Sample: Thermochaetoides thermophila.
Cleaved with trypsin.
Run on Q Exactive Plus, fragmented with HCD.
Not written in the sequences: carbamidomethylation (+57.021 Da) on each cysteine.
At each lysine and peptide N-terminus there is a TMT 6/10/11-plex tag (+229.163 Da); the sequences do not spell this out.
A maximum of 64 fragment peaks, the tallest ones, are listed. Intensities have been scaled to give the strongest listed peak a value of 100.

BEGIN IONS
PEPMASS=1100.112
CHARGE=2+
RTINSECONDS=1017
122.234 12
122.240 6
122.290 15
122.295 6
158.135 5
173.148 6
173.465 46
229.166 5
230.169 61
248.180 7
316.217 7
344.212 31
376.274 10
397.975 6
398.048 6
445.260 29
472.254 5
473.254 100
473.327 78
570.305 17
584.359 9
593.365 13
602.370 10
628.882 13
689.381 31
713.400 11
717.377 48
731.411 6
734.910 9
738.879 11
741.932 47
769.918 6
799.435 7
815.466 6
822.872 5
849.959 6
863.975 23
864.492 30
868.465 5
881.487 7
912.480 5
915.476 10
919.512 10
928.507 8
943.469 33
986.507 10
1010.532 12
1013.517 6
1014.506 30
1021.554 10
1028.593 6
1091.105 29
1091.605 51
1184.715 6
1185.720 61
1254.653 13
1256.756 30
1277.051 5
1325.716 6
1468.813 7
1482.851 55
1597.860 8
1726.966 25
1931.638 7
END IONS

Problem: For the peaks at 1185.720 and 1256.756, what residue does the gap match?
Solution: With a residue mass of 71.037, alanine (A) matches the gap of 71.036.

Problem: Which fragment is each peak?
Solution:
376.274 → y1
473.327 → y2
602.370 → y3
731.411 → y4
1185.720 → y6
593.365 → y6++
1256.756 → y7
628.882 → y7++
1482.851 → y9
741.932 → y9++
815.466 → y10++
1726.966 → y11
928.507 → y12++
344.212 → b1
473.254 → b2
570.305 → b3
717.377 → b4
943.469 → b6
1014.506 → b7
1468.813 → b9
734.910 → b9++
1597.860 → b10
799.435 → b10++
912.480 → b12++
584.359 → y3-H2O
713.400 → y4-H2O
919.512 → y12-H2O++
316.217 → a1
445.260 → a2
689.381 → a4
915.476 → a6
986.507 → a7
1091.105 → precursor-H2O++
1091.605 → precursor-NH3++
881.487 → int(PEAPKE)
230.169 → whole tag

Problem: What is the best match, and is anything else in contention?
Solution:
1) NEPFPEAPKEEPK 0.99

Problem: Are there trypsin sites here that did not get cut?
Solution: Missed cleavage count: 1; located after K9.

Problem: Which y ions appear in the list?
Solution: y1, y2, y3, y4, y6, y7, y9, y10, y11 and y12.

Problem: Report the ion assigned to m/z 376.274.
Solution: The peak at m/z 376.274 is assigned to y1, which represents the last residue (K), charge 1+.